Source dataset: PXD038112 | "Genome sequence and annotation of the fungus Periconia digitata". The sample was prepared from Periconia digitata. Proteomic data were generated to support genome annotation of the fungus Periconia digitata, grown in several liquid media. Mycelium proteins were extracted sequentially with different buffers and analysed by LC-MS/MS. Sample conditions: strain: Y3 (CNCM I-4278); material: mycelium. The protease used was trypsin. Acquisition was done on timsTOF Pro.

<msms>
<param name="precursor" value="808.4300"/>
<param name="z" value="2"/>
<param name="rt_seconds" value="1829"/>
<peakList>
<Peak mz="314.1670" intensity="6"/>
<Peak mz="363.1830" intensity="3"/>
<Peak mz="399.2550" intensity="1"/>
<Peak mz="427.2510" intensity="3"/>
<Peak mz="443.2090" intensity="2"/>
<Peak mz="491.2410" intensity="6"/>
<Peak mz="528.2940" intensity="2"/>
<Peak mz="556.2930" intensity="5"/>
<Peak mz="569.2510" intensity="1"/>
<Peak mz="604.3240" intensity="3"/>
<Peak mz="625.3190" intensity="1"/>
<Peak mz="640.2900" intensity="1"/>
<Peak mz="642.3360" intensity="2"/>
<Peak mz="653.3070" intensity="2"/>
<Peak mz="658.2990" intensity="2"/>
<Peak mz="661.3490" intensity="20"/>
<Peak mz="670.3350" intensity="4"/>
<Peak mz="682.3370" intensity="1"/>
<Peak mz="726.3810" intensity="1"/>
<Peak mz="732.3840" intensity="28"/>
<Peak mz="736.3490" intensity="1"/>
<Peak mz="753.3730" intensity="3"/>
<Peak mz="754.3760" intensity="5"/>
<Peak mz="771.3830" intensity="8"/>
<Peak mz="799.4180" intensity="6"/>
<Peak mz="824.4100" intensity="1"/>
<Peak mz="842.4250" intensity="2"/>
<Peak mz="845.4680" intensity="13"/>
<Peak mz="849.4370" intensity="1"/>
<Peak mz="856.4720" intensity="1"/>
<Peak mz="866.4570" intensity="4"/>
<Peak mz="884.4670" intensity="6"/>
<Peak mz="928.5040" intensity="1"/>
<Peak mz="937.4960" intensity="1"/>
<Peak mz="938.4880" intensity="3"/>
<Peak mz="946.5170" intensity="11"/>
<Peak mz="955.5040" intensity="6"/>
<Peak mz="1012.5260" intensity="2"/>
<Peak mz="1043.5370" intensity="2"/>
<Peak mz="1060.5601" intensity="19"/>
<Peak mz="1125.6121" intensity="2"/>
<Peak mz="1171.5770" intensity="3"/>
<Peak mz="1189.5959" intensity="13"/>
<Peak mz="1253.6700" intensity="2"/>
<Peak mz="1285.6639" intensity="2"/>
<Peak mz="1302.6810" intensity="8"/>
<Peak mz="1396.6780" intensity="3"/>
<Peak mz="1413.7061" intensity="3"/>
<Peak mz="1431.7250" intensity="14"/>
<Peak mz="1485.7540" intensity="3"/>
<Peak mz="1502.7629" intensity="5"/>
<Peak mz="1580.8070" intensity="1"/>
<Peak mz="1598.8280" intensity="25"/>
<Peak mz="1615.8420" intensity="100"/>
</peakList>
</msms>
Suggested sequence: IAELENTIAGLQSEK
Certainty: high
Formula: C69H118N18O26; Theoretical neutral mass: 1614.8465 Da; Explained intensity: 87%; Backbone bonds with an ion: 12 of 14; From protein: Uncharacterized protein (PDIGIT_LOCUS7175, A0A9W4UFV2); Species: Periconia digitata; Order taken from the database: S13-K15
Annotation: [(314.1670, "b3"), (363.1830, "y3"), (399.2550, "a4"), (427.2510, "b4"), (443.2090, "AELE internal"), (491.2410, "y4"), (556.2930, "b5"), (604.3240, "y5"), (653.3070, "b6-17"), (661.3490, "y6"), (670.3350, "b6"), (732.3840, "y7"), (753.3730, "b7-18"), (771.3830, "b7"), (799.4180, "p-18^2+"), (845.4680, "y8"), (856.4720, "a8"), (866.4570, "b8-18"), (884.4670, "b8"), (928.5040, "y9-18"), (937.4960, "b9-18"), (938.4880, "b9-17"), (946.5170, "y9"), (955.5040, "b9"), (1012.5260, "b10"), (1043.5370, "y10-17"), (1060.5601, "y10"), (1125.6121, "b11"), (1171.5770, "y11-18"), (1189.5959, "y11"), (1253.6700, "b12"), (1285.6639, "y12-17"), (1302.6810, "y12"), (1413.7061, "y13-18"), (1431.7250, "y13"), (1485.7540, "y14-17"), (1502.7629, "y14"), (1615.8420, "p")]